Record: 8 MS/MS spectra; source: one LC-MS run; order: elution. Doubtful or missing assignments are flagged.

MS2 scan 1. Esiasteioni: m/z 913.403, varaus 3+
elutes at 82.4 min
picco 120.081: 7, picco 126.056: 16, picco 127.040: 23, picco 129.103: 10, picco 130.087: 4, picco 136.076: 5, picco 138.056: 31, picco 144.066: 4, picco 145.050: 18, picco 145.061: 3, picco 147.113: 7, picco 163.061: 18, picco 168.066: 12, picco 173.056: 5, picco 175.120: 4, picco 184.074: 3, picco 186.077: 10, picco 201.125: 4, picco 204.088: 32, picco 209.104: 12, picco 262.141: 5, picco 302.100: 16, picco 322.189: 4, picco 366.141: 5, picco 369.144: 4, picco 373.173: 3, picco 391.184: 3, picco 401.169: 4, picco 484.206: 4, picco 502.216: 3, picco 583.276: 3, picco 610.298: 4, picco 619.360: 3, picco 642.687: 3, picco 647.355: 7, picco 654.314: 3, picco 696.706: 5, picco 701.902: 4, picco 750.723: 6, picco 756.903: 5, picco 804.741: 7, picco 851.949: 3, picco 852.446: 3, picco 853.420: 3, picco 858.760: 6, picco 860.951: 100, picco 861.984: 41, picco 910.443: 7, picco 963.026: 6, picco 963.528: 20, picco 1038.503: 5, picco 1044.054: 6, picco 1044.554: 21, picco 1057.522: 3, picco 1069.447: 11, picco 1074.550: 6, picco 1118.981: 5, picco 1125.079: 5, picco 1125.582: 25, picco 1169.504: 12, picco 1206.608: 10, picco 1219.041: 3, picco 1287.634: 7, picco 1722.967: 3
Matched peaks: 147.113 y1+ +K, 654.314 y6+, 1069.447 y19++, 1118.981 y20++ +V, 1169.504 y21++ +T, 1219.041 y22++ +V, 173.056 b2+ +DG, 302.100 b3+ +E, 401.169 b4+ +V, 502.216 b5+ +T, 129.103 y1-H2O+, 130.087 y1-NH3+, 484.206 b5-H2O+, 583.276 b6-H2O+, 145.061 a2+, 373.173 a4+, 136.076 imm(Y)
Proposed sequence: DGEVTVTEVEQTNTTNNDDGGEYTK, carrying a sodium ion in place of a proton (+21.982 Da) at an undetermined site (confidence 0.40)

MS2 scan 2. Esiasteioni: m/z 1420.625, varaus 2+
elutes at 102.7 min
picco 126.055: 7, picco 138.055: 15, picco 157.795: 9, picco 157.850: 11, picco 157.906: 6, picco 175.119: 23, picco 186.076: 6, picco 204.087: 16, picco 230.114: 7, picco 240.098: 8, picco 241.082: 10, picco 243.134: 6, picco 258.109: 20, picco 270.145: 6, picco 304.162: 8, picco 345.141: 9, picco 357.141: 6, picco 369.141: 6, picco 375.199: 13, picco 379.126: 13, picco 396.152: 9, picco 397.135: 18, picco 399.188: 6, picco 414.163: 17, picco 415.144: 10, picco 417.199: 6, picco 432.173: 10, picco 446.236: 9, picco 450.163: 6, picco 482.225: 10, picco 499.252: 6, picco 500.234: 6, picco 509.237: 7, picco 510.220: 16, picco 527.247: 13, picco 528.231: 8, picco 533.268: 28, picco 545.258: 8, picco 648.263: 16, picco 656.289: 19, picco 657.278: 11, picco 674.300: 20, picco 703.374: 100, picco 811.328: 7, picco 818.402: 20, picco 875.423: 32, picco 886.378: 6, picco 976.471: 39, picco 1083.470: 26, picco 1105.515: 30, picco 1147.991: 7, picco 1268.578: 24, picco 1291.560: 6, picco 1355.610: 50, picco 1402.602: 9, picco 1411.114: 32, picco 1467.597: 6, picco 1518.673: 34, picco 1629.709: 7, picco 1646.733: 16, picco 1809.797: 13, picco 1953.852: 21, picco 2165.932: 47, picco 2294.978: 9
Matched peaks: 175.119 y1+ +R, 304.162 y2+ +E, 375.199 y3+ +A, 446.236 y4+ +A, 533.268 y5+ +S, 703.374 y7+ +GI, 818.402 y8+ +N[+0.9840], 875.423 y9+ +G, 976.471 y10+ +T, 1105.515 y11+ +E, 1268.578 y12+ +Y, 1355.610 y13+ +S, 1518.673 y14+ +Y, 1646.733 y15+ +Q, 1809.797 y16+ +Y, 1953.852 y18+ +GS, 2165.932 y20+ +PD, 1083.470 y20++, 2294.978 y21+ +E, 1147.991 y21++, 1291.560 y24++ +SSI, 258.109 b2+ +QE, 345.141 b3+ +S, 432.173 b4+ +S, 545.258 b5+ +I, 674.300 b6+ +E, 886.378 b8+ +PD, 1629.709 y15-NH3+, 240.098 b2-H2O+, 241.082 b2-NH3+, 414.163 b4-H2O+, 415.144 b4-NH3+, 527.247 b5-H2O+, 528.231 b5-NH3+, 656.289 b6-H2O+, 657.278 b6-NH3+, 1467.597 b13-NH3+, 230.114 a2+, 1411.114 precursor-H2O++, 243.134 int(IE), 357.141 int(PDGS), 417.199 int(ESSI), 648.263 int(PDGSYQ)
Proposed sequence: QESSIEPDGSYQYSYETGN[+0.9840]GISAAER picked at isotope +1 (confidence 0.90)
Modified residues: deamidation on N19
Elemental formula: C119H175N31O50

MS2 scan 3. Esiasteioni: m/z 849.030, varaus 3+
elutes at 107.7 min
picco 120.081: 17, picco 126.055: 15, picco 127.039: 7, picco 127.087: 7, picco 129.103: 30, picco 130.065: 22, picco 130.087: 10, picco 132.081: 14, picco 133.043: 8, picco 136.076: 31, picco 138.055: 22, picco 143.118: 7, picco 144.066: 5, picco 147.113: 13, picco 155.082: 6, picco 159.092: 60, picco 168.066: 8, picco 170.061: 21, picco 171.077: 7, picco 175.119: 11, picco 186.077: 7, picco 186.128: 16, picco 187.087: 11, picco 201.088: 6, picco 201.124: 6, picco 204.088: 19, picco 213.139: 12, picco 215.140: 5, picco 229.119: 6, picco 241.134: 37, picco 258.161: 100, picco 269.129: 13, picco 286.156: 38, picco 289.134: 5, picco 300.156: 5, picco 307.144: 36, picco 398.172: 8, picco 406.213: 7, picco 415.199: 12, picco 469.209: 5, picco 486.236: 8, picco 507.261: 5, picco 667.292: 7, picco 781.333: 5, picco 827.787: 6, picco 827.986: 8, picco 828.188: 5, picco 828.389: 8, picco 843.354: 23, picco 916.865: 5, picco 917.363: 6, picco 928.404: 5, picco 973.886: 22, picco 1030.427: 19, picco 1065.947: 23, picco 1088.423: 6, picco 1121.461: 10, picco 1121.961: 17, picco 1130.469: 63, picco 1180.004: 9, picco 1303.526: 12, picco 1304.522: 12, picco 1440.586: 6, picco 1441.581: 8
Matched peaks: 147.113 y1+ +K, 307.144 y2+ +C[+57.0215], 406.213 y3+ +V, 507.261 y4+ +T, 667.292 y5+ +C[+57.0215], 781.333 y6+ +N, 928.404 y7+ +F, 1303.526 y10+ +SQC[+57.0215], 1440.586 y11+ +H, 916.865 y14++ +N[+0.9840]NY, 973.886 y15++ +N, 1030.427 y16++ +L, 1065.947 y17++ +A, 1130.469 y18++ +E, 1180.004 y19++ +V, 286.156 b2+ +WV, 415.199 b3+ +E, 486.236 b4+ +A, 828.389 b7+ +LNN[+0.9840], 129.103 y1-H2O+, 130.087 y1-NH3+, 289.134 y2-H2O+, 1121.461 y18-H2O++, 1121.961 y18-NH3++, 258.161 a2+, 843.354 precursor-NH3+++, 201.088 int(EA), 201.124 int(TV), 229.119 int(VE), 300.156 int(VEA), 120.081 imm(F), 133.043 imm(C(cam)), 136.076 imm(Y), 159.092 imm(W), 917.363 y14++ isotope, 1304.522 y10+ isotope, 1441.581 y11+ isotope
Proposed sequence: WVEALNN[+0.9840]NYHSQC[+57.0215]FNC[+57.0215]TVC[+57.0215]K (confidence 0.75) or WVEALNNN[+0.9840]YHSQC[+57.0215]FNC[+57.0215]TVC[+57.0215]K (confidence 0.15)

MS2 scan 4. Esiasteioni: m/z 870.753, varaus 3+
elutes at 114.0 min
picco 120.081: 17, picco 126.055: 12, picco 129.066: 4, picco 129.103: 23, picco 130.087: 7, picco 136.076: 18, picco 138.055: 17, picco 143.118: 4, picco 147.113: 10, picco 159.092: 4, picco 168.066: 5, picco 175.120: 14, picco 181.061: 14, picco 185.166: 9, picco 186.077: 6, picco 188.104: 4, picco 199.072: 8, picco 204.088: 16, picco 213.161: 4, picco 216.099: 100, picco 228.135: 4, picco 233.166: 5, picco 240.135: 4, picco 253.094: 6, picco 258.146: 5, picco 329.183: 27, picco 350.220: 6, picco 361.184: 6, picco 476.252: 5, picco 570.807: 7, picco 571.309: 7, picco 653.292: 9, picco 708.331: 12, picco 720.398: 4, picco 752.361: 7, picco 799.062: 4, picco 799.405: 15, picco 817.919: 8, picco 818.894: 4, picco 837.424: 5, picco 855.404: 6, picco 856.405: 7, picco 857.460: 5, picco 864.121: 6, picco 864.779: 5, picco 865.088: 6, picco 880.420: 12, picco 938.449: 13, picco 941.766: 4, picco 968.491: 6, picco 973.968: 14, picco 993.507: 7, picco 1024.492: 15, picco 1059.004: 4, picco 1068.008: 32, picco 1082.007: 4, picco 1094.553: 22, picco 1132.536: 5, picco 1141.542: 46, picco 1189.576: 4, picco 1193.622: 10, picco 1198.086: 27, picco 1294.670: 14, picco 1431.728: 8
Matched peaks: 175.120 y1+ +R, 361.184 y3+ +GE, 653.292 y5+ +YE, 752.361 y6+ +V, 880.420 y7+ +Q, 993.507 y8+ +I, 1094.553 y9+ +T, 1193.622 y10+ +V, 1294.670 y11+ +T, 1431.728 y12+ +H, 837.424 y14++ +NQ, 938.449 y16++ +SD, 973.968 y17++ +A, 1024.492 y18++ +T, 1068.008 y19++ +S, 1141.542 y20++ +F, 1198.086 y21++ +I, 799.062 y21+++, 216.099 b2+ +SQ, 329.183 b3+ +I, 476.252 b4+ +F, 1059.004 y19-H2O++, 1132.536 y20-H2O++, 1189.576 y21-NH3++, 199.072 b2-NH3+, 188.104 a2+, 865.088 precursor-NH3+++, 228.135 int(QV), 120.081 imm(F), 136.076 imm(Y)
Proposed sequence: SQIFSTASDNQHTVTIQVYEGER (confidence 0.99)
Modified residues: none
Elemental formula: C111H172N32O41

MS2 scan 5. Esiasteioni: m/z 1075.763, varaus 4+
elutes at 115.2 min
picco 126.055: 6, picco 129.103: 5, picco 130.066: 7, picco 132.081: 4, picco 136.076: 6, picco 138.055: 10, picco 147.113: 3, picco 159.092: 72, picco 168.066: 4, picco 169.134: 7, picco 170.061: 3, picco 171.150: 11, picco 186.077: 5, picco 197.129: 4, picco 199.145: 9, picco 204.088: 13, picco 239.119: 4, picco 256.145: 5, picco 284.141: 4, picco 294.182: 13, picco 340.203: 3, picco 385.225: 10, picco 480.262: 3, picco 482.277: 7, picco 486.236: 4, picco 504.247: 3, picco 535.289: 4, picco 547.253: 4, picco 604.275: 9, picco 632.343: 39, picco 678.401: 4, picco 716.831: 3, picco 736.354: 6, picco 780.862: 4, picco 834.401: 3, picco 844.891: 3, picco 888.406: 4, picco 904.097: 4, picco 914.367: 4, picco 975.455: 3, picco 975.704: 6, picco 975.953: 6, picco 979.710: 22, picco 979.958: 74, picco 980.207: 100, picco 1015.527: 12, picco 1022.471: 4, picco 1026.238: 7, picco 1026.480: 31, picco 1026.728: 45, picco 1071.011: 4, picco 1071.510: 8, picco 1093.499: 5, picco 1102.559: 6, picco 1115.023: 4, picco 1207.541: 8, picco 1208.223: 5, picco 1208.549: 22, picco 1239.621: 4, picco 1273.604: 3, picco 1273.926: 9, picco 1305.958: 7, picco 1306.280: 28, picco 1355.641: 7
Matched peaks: 147.113 y1+ +K, 535.289 y4+ +PYQ, 632.343 y5+ +P, 1015.527 y9+, 1102.559 y10+ +S, 1239.621 y11+ +H, 834.401 y15++, 1071.510 y19++, 1115.023 y20++ +S, 1355.641 y24++, 904.097 y24+++, 1208.223 y32+++, 1273.604 y34+++ +PV, 1305.958 y35+++ +P, 979.710 y35++++, 199.145 b2+ +VV, 385.225 b3+ +W, 482.277 b4+ +P, 678.401 b6+ +PV, 129.103 y1-H2O+, 1071.011 b19-H2O++, 171.150 a2+, 294.182 int(PPV), 480.262 int(VWPP), 486.236 int(QPPY), 136.076 imm(Y), 159.092 imm(W), 979.958 y35++++ isotope, 980.207 y35++++ 2nd isotope, 1208.549 y32+++ isotope
Proposed sequence: VVWPPVPETNGYHNPQQQSPVYDN[+0.9840]NAQHSPSAQPPYQK (confidence 0.35) or VVWPPVPETNGYHNPQQQSPVYDNN[+0.9840]AQHSPSAQPPYQK (confidence 0.35) or VVWPPVPETNGYHNPQQQSPVYDNNAQ[+0.9840]HSPSAQPPYQK (confidence 0.10)

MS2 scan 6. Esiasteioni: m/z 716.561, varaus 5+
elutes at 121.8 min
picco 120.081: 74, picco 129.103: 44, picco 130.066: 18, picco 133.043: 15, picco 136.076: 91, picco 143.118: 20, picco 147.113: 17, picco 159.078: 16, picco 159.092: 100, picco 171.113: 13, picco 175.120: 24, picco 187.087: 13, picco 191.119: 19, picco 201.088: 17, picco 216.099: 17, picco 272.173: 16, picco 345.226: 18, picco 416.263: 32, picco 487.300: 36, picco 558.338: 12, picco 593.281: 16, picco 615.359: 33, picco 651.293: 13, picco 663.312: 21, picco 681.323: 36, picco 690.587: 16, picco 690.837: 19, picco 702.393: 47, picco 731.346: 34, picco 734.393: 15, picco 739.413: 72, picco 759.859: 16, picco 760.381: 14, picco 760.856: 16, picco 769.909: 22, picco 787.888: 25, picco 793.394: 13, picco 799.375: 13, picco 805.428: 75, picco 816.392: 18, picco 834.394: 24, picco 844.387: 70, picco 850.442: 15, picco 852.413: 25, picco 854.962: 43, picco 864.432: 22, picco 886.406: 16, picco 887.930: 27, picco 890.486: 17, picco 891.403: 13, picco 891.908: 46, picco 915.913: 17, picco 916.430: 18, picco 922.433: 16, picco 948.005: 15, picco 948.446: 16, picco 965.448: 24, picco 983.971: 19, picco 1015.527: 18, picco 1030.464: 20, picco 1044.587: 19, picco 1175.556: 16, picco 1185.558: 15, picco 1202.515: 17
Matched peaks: 175.120 y1+ +R, 345.226 y3+ +AV, 416.263 y4+ +A, 487.300 y5+ +A, 558.338 y6+ +A, 615.359 y7+ +G, 702.393 y8+ +S, 1044.587 y12+, 734.393 y16++, 769.909 y17++ +A, 805.428 y18++ +A, 854.962 y19++ +V, 890.486 y20++ +A, 850.442 y28+++, 681.323 b6+, 844.387 b7+ +Y, 1030.464 b8+ +W, 1202.515 b10+ +N[+0.9840]G, 651.293 b11++ +V, 663.312 b6-H2O+, 891.403 b16-H2O++, 816.392 a7+, 143.118 int(VA-CO), 159.078 int(SA), 171.113 int(VA), 216.099 int(QS), 136.076 imm(Y), 159.092 imm(W)
Proposed sequence: EIHETAYWN[+0.9840]GVAANQNAVAAAQSHSAAISGAAAAVR (confidence 0.90)
Modified residues: deamidation on N9
Elemental formula: C153H236N48O52

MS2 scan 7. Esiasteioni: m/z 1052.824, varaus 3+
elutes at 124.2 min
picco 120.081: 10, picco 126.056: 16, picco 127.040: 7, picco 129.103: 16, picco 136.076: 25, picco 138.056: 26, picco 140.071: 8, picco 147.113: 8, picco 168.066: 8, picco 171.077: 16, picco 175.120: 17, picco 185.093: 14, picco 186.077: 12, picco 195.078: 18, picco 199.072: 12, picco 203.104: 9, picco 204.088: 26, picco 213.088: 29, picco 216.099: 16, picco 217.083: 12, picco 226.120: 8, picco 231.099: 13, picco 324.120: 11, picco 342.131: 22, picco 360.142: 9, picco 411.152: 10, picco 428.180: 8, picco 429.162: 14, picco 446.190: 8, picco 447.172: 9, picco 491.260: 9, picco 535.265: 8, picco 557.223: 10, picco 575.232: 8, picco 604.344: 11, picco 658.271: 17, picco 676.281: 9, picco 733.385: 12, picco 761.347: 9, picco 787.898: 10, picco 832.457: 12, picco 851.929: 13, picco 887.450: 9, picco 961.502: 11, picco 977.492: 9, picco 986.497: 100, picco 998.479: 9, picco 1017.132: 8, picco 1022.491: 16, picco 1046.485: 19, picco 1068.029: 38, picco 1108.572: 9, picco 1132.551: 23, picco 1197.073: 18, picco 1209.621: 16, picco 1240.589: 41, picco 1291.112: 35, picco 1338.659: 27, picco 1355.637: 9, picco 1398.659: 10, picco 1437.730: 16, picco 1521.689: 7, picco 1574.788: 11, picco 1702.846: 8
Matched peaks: 175.120 y1+ +R, 491.260 y4+ +QTS, 604.344 y5+ +I, 733.385 y6+ +E, 832.457 y7+ +V, 961.502 y8+ +E, 1108.572 y9+ +F, 1209.621 y10+ +T, 1338.659 y11+ +E, 1437.730 y12+ +V, 1574.788 y13+ +H, 787.898 y13++, 1702.846 y15+ +GA, 851.929 y15++, 887.450 y16++ +A, 986.497 y18++ +PT, 1068.029 y19++ +Y, 1132.551 y20++ +E, 1197.073 y21++ +E, 1240.589 y22++ +S, 1291.112 y23++ +T, 1398.659 y25++ +SQ, 231.099 b2+ +ET, 360.142 b3+ +E, 447.172 b4+ +S, 575.232 b5+ +Q, 676.281 b6+ +T, 977.492 y18-H2O++, 213.088 b2-H2O+, 342.131 b3-H2O+, 429.162 b4-H2O+, 557.223 b5-H2O+, 658.271 b6-H2O+, 203.104 a2+, 1046.485 precursor-H2O+++, 199.072 int(ES-H2O), 216.099 int(SQ), 217.083 int(ES), 446.190 int(TESQ), 535.265 int(PTAGAH), 120.081 imm(F), 136.076 imm(Y)
Proposed sequence: ETESQTSEEYPTAGAHVETFEVEIQTSR picked at isotope +1 (confidence 0.99)
Modified residues: none
Elemental formula: C133H203N35O54

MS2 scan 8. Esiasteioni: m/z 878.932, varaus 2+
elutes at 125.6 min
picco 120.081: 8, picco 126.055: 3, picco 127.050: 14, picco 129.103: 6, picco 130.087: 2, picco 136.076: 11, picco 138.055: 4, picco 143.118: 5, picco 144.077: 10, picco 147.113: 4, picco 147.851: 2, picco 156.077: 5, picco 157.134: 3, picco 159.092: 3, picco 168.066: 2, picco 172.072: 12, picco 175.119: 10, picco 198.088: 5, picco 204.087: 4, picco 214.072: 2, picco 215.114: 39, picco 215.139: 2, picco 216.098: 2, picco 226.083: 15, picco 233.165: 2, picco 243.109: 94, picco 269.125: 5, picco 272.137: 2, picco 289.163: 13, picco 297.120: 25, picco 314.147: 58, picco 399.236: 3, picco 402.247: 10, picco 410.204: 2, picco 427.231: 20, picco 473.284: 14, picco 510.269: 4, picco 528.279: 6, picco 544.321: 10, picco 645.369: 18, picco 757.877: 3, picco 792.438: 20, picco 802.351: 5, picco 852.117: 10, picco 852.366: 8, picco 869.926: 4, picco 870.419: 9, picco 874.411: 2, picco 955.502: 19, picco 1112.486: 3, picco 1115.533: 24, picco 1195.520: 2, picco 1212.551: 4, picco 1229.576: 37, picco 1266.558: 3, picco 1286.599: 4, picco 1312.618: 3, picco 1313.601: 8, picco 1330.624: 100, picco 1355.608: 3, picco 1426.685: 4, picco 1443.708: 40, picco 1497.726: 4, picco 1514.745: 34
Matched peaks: 175.119 y1+ +R, 289.163 y2+ +N, 402.247 y3+ +I, 473.284 y4+ +A, 544.321 y5+ +A, 645.369 y6+ +T, 792.438 y7+ +F, 955.502 y8+ +Y, 1115.533 y9+ +C[+57.0215], 1229.576 y10+ +N, 1330.624 y11+ +T, 1443.708 y12+ +I, 1514.745 y13+ +A, 757.877 y13++, 172.072 b1+ +[+57.0215]-N, 243.109 b2+ +A, 314.147 b3+ +A, 427.231 b4+ +I, 528.279 b5+ +T, 802.351 b7+ +NC[+57.0215], 1112.486 b9+ +YF, 1355.608 b12+ +TAA, 272.137 y2-NH3+, 1212.551 y10-NH3+, 1312.618 y11-H2O+, 1313.601 y11-NH3+, 1426.685 y12-NH3+, 1497.726 y13-NH3+, 226.083 b2-NH3+, 297.120 b3-NH3+, 410.204 b4-NH3+, 510.269 b5-H2O+, 1195.520 b10-H2O+, 1266.558 b11-H2O+, 144.077 a1+, 215.114 a2+, 399.236 a4+, 869.926 precursor-H2O++, 870.419 precursor-NH3++, 198.088 int(TN-H2O), 215.139 int(IT), 216.098 int(TN), 120.081 imm(F), 136.076 imm(Y)
Proposed sequence: [+57.0215]-NAAITNC[+57.0215]YFTAAINR (confidence 0.75)

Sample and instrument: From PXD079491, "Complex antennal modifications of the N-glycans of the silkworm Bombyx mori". Sample: Bombyx mori. The study characterises the N-glycome and N-glycoproteome of the silkworm Bombyx mori larvae and pupae, including virus-susceptible and virus-resistant strains, and finds glucuronylated and phosphorylcholine-modified glycans. The deposited run is a HILIC-enriched tryptic glycopeptide sample used to identify which proteins carry these glycans. Sample conditions: extract: HILIC glycopeptide enrichment, trypsin in-solution digest. enzyme=trypsin. Note that the data were acquired on Q Exactive HF with HCD fragmentation.